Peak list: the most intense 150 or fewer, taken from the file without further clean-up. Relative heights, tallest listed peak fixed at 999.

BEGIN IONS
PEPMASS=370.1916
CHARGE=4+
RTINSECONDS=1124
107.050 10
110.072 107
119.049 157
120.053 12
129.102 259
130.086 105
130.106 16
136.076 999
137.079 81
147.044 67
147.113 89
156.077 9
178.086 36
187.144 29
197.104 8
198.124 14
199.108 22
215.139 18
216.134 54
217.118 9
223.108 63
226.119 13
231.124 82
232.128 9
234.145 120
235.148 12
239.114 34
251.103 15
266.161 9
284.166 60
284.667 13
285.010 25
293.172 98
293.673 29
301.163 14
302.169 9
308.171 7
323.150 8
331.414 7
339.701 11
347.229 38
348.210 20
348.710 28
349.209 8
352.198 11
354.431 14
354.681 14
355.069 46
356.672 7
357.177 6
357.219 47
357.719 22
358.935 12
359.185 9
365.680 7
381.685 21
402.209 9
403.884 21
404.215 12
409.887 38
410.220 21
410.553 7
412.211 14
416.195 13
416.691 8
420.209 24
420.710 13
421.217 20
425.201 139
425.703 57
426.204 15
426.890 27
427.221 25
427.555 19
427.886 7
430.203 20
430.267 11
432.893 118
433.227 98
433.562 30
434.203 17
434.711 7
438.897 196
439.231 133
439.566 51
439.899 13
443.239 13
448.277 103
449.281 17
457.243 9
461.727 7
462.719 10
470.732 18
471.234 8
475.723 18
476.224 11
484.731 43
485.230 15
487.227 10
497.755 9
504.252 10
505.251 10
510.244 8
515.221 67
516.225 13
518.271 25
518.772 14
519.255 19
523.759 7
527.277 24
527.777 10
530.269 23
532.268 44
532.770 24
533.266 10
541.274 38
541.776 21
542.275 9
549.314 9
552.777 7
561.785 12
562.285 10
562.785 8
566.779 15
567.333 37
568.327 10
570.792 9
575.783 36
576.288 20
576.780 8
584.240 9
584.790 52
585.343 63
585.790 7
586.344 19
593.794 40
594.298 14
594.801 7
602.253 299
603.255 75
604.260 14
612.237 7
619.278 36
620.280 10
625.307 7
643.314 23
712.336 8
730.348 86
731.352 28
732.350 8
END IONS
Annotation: 147.113 y1 +K; 234.145 y2 +S; 347.229 y3 +L; 448.277 y4 +T; 293.172 y5^2 +H; 357.219 y6^2 +K; 443.239 y8^2 +GD; 409.887 y11^3 +GRE; 438.897 y12^3 +S; 251.103 b2 +YS; 129.102 y1-18; 130.086 y1-17; 216.134 y2-18; 217.118 y2-17; 430.267 y4-18; 284.166 y5-18^2; 348.210 y6-18^2; 348.710 y6-17^2; 223.108 a2; 187.144 int(TL-28); 215.139 int(TL); 239.114 int(HT); 266.161 int(KH); 301.163 int(SGR); 302.169 int(TLS); 352.198 int(HTL); 430.203 int(SGRE); 439.231 int(HTLS); 110.072 Imm-H; 136.076 Imm-Y; 130.106 y1-18 M+1; 137.079 Imm-Y M+1; 235.148 y2 M+1; 284.667 y5-18^2 M+1; 293.673 y5^2 M+1; 349.209 y6-17^2 M+1; 357.719 y6^2 M+1; 410.220 y11^3 M+1; 410.553 y11^3 M+2; 449.281 y4 M+1
ID: YSGREGDKHTLSK
P(correct): 0.99
Close rivals: none found
Calculated monoisotopic mass: 1476.7321 Da; Mass error: +3.5 ppm; Matched intensity: 51%; Backbone bonds with an ion: 9 of 12; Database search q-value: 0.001; Measured neutral mass: 1476.737 Da; Stretches of unproven order: G3-E5, G6-D7

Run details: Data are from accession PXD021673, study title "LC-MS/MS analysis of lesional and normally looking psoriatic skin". organism=Homo sapiens. Label-free proteomics of skin biopsies comparing lesional and normally looking (uninvolved) skin of plaque psoriasis patients with skin of healthy volunteers. Each patient gave a paired lesional and uninvolved biopsy; volunteers gave one biopsy each (5 per group). Differentially expressed proteins were examined for metabolic changes and estrogen-responsive proteins. Conditions of this sample: material: healthy skin; clinical group: healthy volunteer. The proteins underwent trypsin digestion. Mass spectrometer: Q Exactive. Fragmentation method: HCD.